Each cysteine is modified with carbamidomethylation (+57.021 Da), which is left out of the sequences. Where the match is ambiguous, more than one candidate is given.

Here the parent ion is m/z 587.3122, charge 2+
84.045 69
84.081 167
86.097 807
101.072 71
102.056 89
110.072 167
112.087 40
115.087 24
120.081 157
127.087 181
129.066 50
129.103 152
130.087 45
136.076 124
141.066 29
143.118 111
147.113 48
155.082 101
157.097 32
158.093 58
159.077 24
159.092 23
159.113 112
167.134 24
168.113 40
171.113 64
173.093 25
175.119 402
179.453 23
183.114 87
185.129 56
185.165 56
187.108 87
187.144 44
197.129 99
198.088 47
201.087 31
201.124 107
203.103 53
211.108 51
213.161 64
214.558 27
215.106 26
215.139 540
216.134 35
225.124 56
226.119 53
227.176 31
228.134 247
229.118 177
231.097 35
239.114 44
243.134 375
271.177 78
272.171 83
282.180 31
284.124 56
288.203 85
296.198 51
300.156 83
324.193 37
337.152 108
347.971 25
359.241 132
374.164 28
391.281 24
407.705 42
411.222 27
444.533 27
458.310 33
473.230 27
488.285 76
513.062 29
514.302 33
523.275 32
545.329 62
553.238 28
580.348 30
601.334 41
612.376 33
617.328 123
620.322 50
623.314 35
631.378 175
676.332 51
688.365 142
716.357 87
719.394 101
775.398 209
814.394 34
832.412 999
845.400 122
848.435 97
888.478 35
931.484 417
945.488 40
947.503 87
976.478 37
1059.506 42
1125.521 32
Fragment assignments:
mz,ion
175.119,y1 +R
288.203,y2 +L
359.241,y3 +A
488.285,y4 +E
617.328,y5 +E
688.365,y6 +A
775.398,y7 +S
832.412,y8 +G
931.484,y9 +V
243.134,b2 +EL
158.093,y1-NH3
271.177,y2-NH3
814.394,y8-H2O
407.705,y8-H2O²⁺
225.124,b2-H2O
324.193,b3-H2O
102.056,a1
215.139,a2
129.103,internal VG-CO
141.066,internal SA-H2O
157.097,internal VG
159.077,internal SA
173.093,internal AE-CO
185.129,internal AL
185.165,internal LV-CO
201.087,internal AE
213.161,internal LV
84.045,Imm-E-H2O
86.097,Imm-L/I
112.087,Imm-R-NH3
Candidates:
1) ELVGSAEEALR (90%)
Mods: none
Formula: C49H84N14O19
Theoretical neutral mass: 1172.6037 Da
Share of listed intensity explained: 53%
Bond coverage: 9 of 10
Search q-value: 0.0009

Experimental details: The sample analysed here came from Pseudomonas aeruginosa BWHPSA046. Sample details: strain: PAO1; material: total cell lysate; extract: streptavidin enrichment of desthiobiotin-clicked proteins. Digest: trypsin. Recorded on Q Exactive Plus. Where isotope peaks gave a fragment's charge, it was converted to its singly charged m/z.